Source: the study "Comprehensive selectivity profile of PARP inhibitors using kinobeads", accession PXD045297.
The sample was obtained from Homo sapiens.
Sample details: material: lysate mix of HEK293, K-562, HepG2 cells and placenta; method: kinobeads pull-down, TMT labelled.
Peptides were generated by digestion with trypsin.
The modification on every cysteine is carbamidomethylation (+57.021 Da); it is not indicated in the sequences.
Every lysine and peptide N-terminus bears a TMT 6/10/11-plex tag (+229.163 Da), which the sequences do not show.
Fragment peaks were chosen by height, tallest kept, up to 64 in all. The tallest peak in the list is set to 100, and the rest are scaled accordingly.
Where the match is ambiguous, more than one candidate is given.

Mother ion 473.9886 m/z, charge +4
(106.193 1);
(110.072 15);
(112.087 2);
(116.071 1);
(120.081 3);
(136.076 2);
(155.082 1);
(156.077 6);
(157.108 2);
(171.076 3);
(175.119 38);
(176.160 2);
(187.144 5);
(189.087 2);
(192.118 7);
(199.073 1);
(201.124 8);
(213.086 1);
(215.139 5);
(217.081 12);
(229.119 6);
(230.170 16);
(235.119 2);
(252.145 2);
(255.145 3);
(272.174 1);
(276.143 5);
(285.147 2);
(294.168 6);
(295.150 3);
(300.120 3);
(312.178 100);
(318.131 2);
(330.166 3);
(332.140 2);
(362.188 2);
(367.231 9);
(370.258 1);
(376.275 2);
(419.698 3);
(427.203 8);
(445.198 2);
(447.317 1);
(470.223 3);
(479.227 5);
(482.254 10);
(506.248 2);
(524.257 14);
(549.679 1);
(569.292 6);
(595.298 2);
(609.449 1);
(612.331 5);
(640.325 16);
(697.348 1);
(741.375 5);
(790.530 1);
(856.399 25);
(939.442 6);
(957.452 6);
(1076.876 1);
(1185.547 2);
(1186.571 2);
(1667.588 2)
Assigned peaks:
y_1 175.119
y_2 312.178
y_3 427.203
y_4 524.257
y_5 595.298
b_1 367.231
b_2 482.254
b_3 569.292
b_3^2 285.147
b_4 640.325
b_5 741.375
b_6 856.399
b_7 957.452
b_7^2 479.227
b_9 1185.547
y_1-H2O 157.108
y_2-H2O 294.168
y_2-NH3 295.150
y_4-H2O 506.248
y_13-H2O^2 697.348
b_3-H2O^2 276.143
b_5-H2O^2 362.188
b_6-H2O^2 419.698
b_7-H2O 939.442
b_7-H2O^2 470.223
a_4 612.331
internal-TI-CO 187.144
internal-TD-CO 189.087
internal-TD-H2O 199.073
internal-ID-CO 201.124
internal-PN(deam) 213.086
internal-TI 215.139
internal-TD 217.081
internal-ID 229.119
internal-TDT-H2O 300.120
internal-TDT 318.131
internal-DTI 330.166
immonium H 110.072
immonium R-NH3 112.087
tag ion 230.170
Assignment: HDSATDTIDIAPN(deam)HR, very high
Modifications: deamidation on N13
Chemical formula: C76[13C]4H126N23[15N]O29
Monoisotopic mass: 1891.9227 Da
Precursor error: +1.4 ppm
Taxon: Homo sapiens